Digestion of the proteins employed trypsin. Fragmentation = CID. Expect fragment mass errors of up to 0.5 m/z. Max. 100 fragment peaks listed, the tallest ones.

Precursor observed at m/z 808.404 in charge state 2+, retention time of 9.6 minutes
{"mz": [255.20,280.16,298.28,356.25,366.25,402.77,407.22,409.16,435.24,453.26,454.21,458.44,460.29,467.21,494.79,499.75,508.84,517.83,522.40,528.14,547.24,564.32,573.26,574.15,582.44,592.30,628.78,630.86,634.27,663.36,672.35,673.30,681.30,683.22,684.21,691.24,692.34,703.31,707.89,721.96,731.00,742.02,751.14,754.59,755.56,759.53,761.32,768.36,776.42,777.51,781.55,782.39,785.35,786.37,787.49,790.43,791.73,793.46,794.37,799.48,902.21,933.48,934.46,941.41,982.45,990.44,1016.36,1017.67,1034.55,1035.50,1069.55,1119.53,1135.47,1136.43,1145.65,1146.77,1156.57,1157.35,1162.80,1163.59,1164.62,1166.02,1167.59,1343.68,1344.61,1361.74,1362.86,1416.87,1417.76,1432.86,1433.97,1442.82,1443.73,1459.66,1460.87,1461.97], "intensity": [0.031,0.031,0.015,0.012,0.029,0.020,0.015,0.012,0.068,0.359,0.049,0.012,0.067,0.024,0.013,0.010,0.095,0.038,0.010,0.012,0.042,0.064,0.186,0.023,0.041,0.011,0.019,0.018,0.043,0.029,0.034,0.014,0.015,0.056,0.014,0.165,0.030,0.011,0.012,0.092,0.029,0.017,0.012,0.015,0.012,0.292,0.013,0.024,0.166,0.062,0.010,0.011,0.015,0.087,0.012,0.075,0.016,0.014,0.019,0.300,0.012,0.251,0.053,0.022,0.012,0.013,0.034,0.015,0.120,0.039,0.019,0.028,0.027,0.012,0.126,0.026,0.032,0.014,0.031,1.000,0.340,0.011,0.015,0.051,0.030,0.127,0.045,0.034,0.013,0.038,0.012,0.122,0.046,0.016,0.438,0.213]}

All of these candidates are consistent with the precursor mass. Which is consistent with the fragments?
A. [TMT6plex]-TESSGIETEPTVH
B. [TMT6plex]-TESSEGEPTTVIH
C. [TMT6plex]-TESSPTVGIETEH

A, [TMT6plex]-TESSGIETEPTVH. Totals of matched b and y ions: 17 for A, 7 for B and 9 for C.

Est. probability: 99%
Matched peaks:
| m/z | ion |
|---|---|
| 1163.59 | b9 |
| 1460.87 | b12 |
| 453.26 | y4 |
| 1164.62 | b9 isotope |
| 799.48 | parent-H2O++ |
| 933.48 | b7 |
| 1461.97 | b12 isotope |
| 776.42 | a6 |
| 691.24 | b5 |
| 1361.74 | b11 |
| 1145.65 | b9-H2O |
| 1442.82 | b12-H2O |
| 1034.55 | b8 |
| 786.37 | b6-H2O |
| 435.24 | y4-H2O |
| 460.29 | b2 |
| 564.32 | y5-H2O |
| 683.22 | y6 |
| 934.46 | b7 isotope |
| 1343.68 | b11-H2O |
| 454.21 | y4 isotope |
| 1362.86 | b11 isotope |
| 634.27 | b4 |
| 547.24 | b3 |
| 582.44 | y5 |
| 1035.50 | b8 isotope |
| 1432.86 | a12 |
| 1156.57 | y11 |
| 255.20 | y2 |
| 1344.61 | b11-H2O isotope |
| 692.34 | b5 isotope |
| 663.36 | a5 |
| 1146.77 | b9-H2O isotope |
| 684.21 | y6 isotope |
| 787.49 | b6-H2O isotope |